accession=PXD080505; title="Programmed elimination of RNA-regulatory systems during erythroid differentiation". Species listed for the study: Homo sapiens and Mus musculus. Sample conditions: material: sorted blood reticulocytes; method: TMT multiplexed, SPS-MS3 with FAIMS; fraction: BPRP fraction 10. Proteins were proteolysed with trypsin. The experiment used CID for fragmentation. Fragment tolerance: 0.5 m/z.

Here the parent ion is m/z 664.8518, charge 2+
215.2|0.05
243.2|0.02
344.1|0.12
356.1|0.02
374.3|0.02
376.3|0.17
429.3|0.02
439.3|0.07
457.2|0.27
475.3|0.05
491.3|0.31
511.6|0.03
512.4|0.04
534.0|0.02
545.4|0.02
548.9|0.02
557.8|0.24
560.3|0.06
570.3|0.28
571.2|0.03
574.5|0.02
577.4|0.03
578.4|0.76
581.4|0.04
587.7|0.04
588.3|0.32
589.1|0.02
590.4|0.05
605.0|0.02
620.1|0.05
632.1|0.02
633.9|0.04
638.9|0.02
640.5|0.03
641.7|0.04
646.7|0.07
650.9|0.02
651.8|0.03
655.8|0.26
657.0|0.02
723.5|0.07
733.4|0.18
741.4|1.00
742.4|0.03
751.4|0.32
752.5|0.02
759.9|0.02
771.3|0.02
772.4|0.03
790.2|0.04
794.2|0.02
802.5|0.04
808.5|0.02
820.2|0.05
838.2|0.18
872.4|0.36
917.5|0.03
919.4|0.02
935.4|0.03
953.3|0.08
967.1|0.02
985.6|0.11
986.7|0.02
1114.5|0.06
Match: TIELMYSDK(tmt)
Confidence: 0.99
Lower-ranked matches: nothing close
Modified residues: a TMT 6/10/11-plex tag on K9 | Chemical formula: C56[13C]4H98N11[15N]O19S | Calculated monoisotopic mass: 1327.6896 Da | Cleavages seen: 7 of 8 | Precursor neutral mass: 1327.689 Da | Residues the ladder does not order: T1-I2
Fragment matches:
* 215.2 = b(2)+
* 344.1 = b(3)+
* 376.3 = y(1)+
* 439.3 = b(4)-H2O+
* 457.2 = b(4)+
* 491.3 = y(2)+
* 557.8 = y(7)++
* 570.3 = b(5)-H2O+
* 571.2 = b(5)-H2O+ M+1
* 578.4 = y(3)+
* 588.3 = b(5)+
* 655.8 = p-H2O++
* 733.4 = b(6)-H2O+
* 741.4 = y(4)+
* 742.4 = y(4)+ M+1
* 751.4 = b(6)+
* 752.5 = b(6)+ M+1
* 838.2 = b(7)+
* 872.4 = y(5)+
* 935.4 = b(8)-H2O+
* 953.3 = b(8)+
* 985.6 = y(6)+
* 986.7 = y(6)+ M+1
* 1114.5 = y(7)+